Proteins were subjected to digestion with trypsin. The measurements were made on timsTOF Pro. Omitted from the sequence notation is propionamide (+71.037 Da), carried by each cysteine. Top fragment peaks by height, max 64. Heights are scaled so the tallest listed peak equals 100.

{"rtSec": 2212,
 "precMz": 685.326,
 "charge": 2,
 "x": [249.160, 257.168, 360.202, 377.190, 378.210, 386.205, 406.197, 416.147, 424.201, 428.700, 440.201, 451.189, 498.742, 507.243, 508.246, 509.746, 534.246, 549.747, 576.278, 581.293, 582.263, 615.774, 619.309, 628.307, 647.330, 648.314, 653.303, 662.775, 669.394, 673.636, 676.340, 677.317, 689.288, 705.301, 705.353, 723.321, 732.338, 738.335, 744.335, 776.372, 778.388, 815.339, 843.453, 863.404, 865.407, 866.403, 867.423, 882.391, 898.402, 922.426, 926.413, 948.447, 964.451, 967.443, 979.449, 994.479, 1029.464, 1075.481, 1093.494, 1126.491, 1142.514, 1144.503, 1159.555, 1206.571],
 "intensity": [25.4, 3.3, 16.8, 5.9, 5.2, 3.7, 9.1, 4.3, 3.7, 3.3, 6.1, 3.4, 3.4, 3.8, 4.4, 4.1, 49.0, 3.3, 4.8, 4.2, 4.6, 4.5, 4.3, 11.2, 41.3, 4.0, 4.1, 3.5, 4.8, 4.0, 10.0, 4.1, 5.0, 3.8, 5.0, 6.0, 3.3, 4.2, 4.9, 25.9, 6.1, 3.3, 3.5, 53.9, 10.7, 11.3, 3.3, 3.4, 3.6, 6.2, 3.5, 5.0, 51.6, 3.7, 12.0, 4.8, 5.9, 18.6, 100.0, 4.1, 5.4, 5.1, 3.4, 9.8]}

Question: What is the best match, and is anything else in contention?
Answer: {"YIETSELCGGAR": "secure"}

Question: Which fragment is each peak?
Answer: 249.160 -> a2; 360.202 -> y4; 406.197 -> b3; 507.243 -> b4; 534.246 -> y5; 647.330 -> y6; 723.321 -> b6; 776.372 -> y7; 863.404 -> y8; 964.451 -> y9; 1075.481 -> y10-H2O; 1093.494 -> y10; 1206.571 -> y11

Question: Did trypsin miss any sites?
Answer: Missed sites: 0.

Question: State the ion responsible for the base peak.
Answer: It is y10 at m/z 1093.494: the last 10 residues (ETSELCGGAR), charge 1+.

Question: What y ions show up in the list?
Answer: y4, y5, y6, y7, y8, y9, y10 and y11.